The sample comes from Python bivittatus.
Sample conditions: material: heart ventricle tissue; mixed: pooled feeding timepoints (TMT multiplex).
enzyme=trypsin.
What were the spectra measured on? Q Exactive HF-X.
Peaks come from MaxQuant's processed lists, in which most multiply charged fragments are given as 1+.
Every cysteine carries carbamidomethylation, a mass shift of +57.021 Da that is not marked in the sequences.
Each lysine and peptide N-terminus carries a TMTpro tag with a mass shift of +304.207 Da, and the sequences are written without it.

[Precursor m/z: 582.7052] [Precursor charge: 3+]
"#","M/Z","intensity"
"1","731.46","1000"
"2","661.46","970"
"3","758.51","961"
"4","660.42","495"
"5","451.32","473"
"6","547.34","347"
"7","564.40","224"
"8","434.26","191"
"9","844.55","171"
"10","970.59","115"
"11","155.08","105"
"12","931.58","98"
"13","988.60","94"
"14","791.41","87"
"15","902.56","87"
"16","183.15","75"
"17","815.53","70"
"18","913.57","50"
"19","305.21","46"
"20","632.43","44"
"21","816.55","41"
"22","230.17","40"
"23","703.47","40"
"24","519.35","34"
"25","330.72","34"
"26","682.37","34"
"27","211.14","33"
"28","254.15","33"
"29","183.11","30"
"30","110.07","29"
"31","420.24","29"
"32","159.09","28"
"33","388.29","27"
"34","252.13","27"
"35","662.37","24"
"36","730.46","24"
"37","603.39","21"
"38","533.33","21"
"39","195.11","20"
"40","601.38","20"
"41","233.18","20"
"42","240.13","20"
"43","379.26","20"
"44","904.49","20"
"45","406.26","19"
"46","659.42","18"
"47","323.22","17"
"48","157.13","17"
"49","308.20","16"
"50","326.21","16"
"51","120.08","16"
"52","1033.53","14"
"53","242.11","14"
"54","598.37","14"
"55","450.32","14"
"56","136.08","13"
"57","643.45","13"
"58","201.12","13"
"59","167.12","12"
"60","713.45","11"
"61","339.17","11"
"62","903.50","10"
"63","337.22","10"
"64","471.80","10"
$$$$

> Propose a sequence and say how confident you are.
ELLAISGPPLK
Reliability: 0.99

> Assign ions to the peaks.
155.08 is internal-GP | 167.12 is internal-PP-28 | 183.11 is internal-IS-18 | 183.15 is internal-PL-28 | 195.11 is internal-PP | 201.12 is internal-IS | 211.14 is internal-PL | 242.11 is internal-SGP | 252.13 is internal-GPP | 305.21 is intact tag | 308.20 is internal-PPL | 339.17 is internal-SGPP | 406.26 is a1 | 434.26 is b1 | 451.32 is y1 | 519.35 is a2 | 547.34 is b2 | 564.40 is y2 | 632.43 is a3 | 643.45 is y3-18 | 660.42 is b3 | 661.46 is y3 | 703.47 is a4 | 713.45 is b4-18 | 731.46 is b4 | 758.51 is y4 | 815.53 is y5 | 816.55 is a5 | 844.55 is b5 | 902.56 is y6 | 913.57 is b6-18 | 931.58 is b6 | 970.59 is b7-18 | 988.60 is b7

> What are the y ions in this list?
y1, y2, y3, y4, y5 and y6.

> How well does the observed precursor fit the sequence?
Theory gives m/z 582.7055; the error is then -0.6 ppm.